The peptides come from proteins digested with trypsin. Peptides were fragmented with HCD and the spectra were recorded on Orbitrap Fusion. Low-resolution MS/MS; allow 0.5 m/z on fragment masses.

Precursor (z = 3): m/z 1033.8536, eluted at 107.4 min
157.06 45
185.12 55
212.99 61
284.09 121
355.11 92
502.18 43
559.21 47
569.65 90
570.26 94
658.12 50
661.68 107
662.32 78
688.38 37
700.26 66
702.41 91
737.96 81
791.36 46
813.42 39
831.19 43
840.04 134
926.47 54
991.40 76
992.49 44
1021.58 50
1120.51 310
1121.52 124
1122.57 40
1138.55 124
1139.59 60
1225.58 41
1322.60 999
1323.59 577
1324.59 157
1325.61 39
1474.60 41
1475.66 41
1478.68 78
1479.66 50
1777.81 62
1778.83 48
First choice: no peptide assigned
Precursor neutral mass: 3098.539 Da